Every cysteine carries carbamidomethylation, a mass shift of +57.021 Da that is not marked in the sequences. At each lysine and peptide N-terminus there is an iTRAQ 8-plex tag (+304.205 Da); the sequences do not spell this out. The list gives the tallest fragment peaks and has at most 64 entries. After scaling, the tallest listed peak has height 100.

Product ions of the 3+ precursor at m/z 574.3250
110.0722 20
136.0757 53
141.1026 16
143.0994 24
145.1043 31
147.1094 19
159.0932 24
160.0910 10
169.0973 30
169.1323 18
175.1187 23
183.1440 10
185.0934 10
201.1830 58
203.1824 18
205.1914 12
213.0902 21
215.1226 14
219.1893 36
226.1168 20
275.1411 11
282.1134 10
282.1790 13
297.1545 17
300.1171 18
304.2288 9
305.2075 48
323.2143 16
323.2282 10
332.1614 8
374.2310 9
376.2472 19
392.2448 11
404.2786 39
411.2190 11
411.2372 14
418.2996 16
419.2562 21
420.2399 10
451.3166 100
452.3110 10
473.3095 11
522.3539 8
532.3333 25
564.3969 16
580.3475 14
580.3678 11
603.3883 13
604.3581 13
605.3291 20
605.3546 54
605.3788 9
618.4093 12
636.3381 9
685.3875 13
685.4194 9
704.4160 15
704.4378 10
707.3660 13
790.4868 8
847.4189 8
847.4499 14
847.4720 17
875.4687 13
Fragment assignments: 136.0757 imm(Y), 419.2562 b1, 451.3166 y1, 532.3333 b2, 564.3969 y2, 603.3883 b3, 847.4499 b5
ID: NLAEDFYIK, probability 0.98
Modified residues: only the fixed ones; Theoretical neutral mass: 1719.9657 Da; Precursor mass error: -7.3 ppm; Backbone bonds with an ion: 6 of 8; Observed mass: 1719.953 Da

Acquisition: Sample: Arachis hypogaea. Sample conditions: run type: fraction series; material: shell; extract: high-pH reversed-phase peptide fraction; itraq channels: mixed treatment conditions. Protease used: trypsin. The mass spectrometer was TripleTOF 5600.